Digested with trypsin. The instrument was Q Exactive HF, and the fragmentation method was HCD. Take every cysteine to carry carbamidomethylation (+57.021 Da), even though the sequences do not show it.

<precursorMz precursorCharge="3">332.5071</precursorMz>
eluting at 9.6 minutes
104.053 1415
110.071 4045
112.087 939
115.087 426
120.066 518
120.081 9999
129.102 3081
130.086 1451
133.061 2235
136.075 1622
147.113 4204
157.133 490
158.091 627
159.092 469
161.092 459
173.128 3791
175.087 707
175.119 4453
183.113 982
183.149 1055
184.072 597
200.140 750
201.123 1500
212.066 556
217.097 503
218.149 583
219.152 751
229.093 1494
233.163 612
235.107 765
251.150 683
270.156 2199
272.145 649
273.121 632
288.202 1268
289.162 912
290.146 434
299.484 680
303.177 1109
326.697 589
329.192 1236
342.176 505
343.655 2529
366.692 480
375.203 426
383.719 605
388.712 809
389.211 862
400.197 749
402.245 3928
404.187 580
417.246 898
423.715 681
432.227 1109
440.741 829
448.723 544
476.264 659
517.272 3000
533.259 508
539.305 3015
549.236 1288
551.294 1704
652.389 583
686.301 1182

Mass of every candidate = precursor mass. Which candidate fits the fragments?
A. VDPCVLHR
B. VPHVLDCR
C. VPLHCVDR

Best fit: C
How many b and y ions match? 2 for A, 3 for B and 7 for C.

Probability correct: 99%
Annotated peaks: 110.071: imm H | 112.087: imm R-NH3 | 158.091: y1-NH3 | 175.119: y1 | 273.121: y2-NH3 | 290.146: y2 | 299.484: y7^3 | 343.655: y5^2 | 389.211: y3 | 400.197: y6^2 | 448.723: y7^2 | 686.301: y5